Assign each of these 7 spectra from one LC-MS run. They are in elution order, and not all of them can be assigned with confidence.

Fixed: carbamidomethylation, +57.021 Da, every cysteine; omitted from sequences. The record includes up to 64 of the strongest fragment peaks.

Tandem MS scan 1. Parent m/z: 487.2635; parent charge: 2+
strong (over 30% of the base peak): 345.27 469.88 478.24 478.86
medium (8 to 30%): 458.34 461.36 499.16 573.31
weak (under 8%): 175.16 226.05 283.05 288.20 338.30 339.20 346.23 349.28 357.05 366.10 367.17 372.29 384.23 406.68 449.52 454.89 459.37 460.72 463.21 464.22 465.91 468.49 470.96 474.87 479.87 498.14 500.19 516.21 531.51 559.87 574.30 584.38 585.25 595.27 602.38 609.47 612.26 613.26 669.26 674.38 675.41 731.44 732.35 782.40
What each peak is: y1 = 175.16 | y2 = 288.20 | y3 = 345.27 | y4 = 458.34 | y5 = 573.31 | y6 = 674.38 | y7 = 731.44 | b4-NH3 = 384.23 | b5-H2O = 498.14 | b5-NH3 = 499.16 | b6-NH3 = 612.26 | b7-NH3 = 669.26 | b8-NH3 = 782.40 | prec-H2O^2 = 478.24 | y4 13C = 459.37 | b5-NH3 13C = 500.19 | y5 13C = 574.30 | b6-NH3 13C = 613.26 | y6 13C = 675.41 | y7 13C = 732.35
Best match: QNGTDIGIR
Probability correct: 99%
Close rivals: none close

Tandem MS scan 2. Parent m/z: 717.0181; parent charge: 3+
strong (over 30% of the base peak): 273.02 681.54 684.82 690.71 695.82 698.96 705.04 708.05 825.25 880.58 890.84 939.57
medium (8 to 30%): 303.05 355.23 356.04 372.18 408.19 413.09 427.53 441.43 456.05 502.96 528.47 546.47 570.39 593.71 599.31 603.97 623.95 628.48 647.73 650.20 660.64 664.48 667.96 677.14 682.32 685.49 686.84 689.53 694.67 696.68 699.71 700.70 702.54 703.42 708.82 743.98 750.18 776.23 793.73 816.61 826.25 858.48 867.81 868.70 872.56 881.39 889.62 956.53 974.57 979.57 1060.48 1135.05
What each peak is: y4 = 456.05 | y9 = 1060.48 | y11^2 = 647.73 | y14^2 = 825.25 | y15^2 = 889.62 | y17^2 = 974.57 | b3 = 273.02 | b4 = 372.18 | b6 = 599.31
Best match: SNAVQVQKAYDM(+15.99)IDNHGSR
Probability correct: 99%
Close rivals: none close

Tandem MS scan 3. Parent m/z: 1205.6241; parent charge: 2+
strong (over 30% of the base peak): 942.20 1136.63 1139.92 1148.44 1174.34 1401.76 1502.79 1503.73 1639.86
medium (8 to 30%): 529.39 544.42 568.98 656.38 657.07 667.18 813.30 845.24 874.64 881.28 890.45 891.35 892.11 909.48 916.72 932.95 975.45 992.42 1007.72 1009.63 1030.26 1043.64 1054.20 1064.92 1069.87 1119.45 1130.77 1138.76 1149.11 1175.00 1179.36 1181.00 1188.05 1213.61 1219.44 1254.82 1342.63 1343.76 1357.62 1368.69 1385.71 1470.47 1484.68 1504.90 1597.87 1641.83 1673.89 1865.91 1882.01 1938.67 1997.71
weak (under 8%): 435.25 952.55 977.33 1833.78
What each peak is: y8 = 813.30 | y10 = 1069.87 | y12 = 1213.61 | y14 = 1401.76 | y15 = 1502.79 | y16 = 1639.86 | y18 = 1882.01 | y22^2 = 1148.44 | b5 = 529.39 | b9 = 1009.63 | b12 = 1254.82 | b15 = 1597.87 | b19 = 1938.67 | b8-H2O = 890.45 | b8-NH3 = 891.35 | b9-NH3 = 992.42 | y15 13C = 1503.73
Best match: DGKLDNQHTSTGSQQGNVALLAR
Probability correct: 99%
Close rivals: none close

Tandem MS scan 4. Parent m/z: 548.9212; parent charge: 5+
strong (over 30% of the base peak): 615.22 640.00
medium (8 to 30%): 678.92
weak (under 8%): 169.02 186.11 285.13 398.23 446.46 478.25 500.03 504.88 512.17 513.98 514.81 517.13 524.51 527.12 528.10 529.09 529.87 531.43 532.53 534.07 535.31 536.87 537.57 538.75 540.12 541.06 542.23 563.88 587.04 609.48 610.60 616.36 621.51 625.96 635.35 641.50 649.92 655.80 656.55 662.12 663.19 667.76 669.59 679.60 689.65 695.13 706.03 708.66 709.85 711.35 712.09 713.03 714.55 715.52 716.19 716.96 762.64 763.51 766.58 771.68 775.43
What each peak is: y5 = 609.48 | y6 = 708.66 | b2 = 186.11 | b3 = 285.13
Best match: GQVLAKPGTIKPHTKFEAEVYVLSK
Probability correct: 45%
Close rivals: GQVLVKPGSVKPHTKFEAEVYVLSK, probability 45%

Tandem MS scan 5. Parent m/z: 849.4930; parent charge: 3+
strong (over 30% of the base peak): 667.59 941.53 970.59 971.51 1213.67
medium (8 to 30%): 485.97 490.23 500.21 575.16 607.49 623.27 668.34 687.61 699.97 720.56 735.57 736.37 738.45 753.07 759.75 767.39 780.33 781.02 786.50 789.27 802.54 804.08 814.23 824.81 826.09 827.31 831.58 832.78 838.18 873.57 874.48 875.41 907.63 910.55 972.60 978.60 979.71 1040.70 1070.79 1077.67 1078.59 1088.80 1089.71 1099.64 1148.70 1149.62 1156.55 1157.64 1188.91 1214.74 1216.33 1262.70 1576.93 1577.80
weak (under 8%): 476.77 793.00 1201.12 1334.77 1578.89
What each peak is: y7 = 786.50 | y8 = 873.57 | y9 = 970.59 | y9^2 = 485.97 | y10 = 1099.64 | y11 = 1156.55 | y12 = 1213.67 | y12^2 = 607.49 | y14^2 = 699.97 | y15^2 = 735.57 | y21^2 = 1088.80 | y23^2 = 1188.91 | y23^3 = 793.00 | y24^3 = 826.09 | b9 = 978.60 | b10 = 1077.67 | b11 = 1148.70 | b11^2 = 575.16 | b12 = 1262.70 | b13^2 = 667.59 | b16 = 1576.93 | b16^2 = 789.27 | b24^2 = 1201.12 | y9-H2O^2 = 476.77 | y9 13C = 971.51 | b9 13C = 979.71 | b10 13C = 1078.59 | b11 13C = 1149.62 | y12 13C = 1214.74
Best match: AVEAPLRQIVANAGGEPSVVVDKVK
Probability correct: 99%
Close rivals: none close

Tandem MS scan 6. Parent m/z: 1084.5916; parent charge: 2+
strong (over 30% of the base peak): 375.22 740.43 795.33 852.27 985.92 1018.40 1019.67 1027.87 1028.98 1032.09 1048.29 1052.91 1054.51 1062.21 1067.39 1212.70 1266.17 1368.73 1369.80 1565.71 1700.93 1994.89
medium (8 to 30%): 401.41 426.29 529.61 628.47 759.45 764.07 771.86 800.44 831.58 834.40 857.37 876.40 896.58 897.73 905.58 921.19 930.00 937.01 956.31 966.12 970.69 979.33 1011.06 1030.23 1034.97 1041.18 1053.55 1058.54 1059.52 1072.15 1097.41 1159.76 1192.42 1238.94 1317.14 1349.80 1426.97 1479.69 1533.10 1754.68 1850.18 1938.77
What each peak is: y8 = 831.58 | y10 = 1097.41 | y11 = 1212.70 | y13 = 1368.73 | y16 = 1700.93 | y19^2 = 985.92 | y20^2 = 1034.97 | b8 = 800.44 | b9 = 857.37 | y14-NH3 = 1479.69 | b11-H2O = 1053.55
Best match: VVVVAGFQGVDEHGNITTLGR
Probability correct: 90%
Close rivals: none close

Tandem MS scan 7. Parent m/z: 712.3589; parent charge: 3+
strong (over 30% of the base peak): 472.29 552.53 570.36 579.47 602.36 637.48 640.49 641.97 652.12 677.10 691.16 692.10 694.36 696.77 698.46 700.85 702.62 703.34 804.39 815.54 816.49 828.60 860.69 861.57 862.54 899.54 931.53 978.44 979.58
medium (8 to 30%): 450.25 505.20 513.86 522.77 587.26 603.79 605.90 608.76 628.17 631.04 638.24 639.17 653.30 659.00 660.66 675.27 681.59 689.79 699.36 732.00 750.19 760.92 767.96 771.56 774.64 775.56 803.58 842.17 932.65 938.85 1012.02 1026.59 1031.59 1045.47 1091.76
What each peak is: y5 = 505.20 | y7 = 815.54 | y8 = 978.44 | y9 = 1091.76 | b7 = 771.56 | b9^2 = 472.29 | b10^2 = 522.77 | b11^2 = 579.47 | b10-H2O = 1026.59 | b10-H2O^2 = 513.86 | y7 13C = 816.49 | y8 13C = 979.58
Best match: M(+15.99)LDVKPADGTIYYFVGSDK
Probability correct: 95%
Close rivals: none close

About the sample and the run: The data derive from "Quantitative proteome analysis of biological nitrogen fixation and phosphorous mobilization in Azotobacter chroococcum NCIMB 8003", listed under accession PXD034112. Cells washed in phosphate buffer, sonicated, proteins precipitated with 2D Clean-Up kit, resuspended in urea buffer; label-free LC-MS/MS on Orbitrap Fusion. Recorded for this sample: organism: Azotobacter chroococcum; strain: NCIMB 8003; material: cells. Proteins were proteolysed with trypsin. Tandem mass spectra were obtained on Orbitrap Fusion by means of CID fragmentation. MS2 resolution: low (0.5 m/z tolerance).